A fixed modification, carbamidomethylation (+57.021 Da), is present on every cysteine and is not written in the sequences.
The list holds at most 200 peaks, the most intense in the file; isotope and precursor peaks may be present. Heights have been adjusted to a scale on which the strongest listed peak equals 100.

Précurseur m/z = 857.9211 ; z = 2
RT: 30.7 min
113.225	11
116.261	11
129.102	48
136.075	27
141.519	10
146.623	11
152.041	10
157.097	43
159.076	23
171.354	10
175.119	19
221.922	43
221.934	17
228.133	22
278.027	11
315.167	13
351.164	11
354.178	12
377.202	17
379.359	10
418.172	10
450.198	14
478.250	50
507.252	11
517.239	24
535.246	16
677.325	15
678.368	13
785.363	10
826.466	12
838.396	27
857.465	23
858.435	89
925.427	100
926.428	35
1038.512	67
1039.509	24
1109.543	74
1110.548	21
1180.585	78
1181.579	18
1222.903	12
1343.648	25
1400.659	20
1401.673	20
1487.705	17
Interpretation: GVASGYAAISCTVTTEK
Confidence in the match: 0.99
Other possibilities: none found
PTMs: only the fixed ones; Chemical formula: C72H119N19O27S; Mass error: +1.9 ppm; Matched intensity: 71%; Backbone bonds with an ion: 12 of 16; Neutral mass: 1713.828 Da; Residues the ladder does not order: G1-V2, T12-V13, T15-K17
Fragment matches:
y3	377.202
y4	478.250
y6	678.368
y7	838.396
y8	925.427
y9	1038.512
y10	1109.543
y11	1180.585
y12	1343.648
y13	1400.659
y14	1487.705
b2	157.097
b3	228.133
b4	315.167
b6	535.246
b8	677.325
b5-H2O	354.178
b6-H2O	517.239
a2	129.102
a6	507.252
internal AS	159.076
imm. Y	136.075
y8 M+1	926.428
y9 M+1	1039.509
y10 M+1	1110.548
y11 M+1	1181.579
y13 M+1	1401.673

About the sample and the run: Sample details: organism: Homo sapiens; material: ancient dental calculus; protein fraction: insoluble (GuHCl). The sample was digested using trypsin.